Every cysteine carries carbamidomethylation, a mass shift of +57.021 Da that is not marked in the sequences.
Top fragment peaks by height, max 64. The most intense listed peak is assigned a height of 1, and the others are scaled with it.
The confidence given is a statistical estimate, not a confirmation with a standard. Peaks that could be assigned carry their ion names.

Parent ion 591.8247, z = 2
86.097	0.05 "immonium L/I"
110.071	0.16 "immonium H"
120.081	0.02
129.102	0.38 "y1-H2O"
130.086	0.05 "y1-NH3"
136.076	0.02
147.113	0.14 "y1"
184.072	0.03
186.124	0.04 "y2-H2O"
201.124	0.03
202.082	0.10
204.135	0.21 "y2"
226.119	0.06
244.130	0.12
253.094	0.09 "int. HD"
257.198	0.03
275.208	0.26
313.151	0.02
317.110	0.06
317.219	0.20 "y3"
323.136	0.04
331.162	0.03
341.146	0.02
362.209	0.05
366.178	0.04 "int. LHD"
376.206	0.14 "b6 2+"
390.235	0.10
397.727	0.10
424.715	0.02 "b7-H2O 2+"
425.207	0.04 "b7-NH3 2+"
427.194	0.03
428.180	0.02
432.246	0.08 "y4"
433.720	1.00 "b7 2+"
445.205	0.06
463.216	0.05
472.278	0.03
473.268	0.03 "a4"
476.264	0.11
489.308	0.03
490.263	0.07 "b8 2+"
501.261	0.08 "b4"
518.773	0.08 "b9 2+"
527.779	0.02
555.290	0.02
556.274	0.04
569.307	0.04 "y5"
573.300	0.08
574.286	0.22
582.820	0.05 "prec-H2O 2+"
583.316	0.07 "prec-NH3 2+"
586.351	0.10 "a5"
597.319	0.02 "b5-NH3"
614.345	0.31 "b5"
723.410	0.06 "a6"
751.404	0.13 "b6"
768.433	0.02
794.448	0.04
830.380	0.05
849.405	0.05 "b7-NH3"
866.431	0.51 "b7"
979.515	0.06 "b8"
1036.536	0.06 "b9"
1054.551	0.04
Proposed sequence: RACLLHDIGK [99%]
Mods: only the fixed ones
Molecular formula: C50H87N17O14S
Monoisotopic mass: 1181.6339 Da
Observed mass: 1181.635 Da
Order taken from the database: R1-L4

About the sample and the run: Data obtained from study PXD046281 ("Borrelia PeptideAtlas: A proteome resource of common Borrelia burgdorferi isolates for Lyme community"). Species: Borreliella burgdorferi.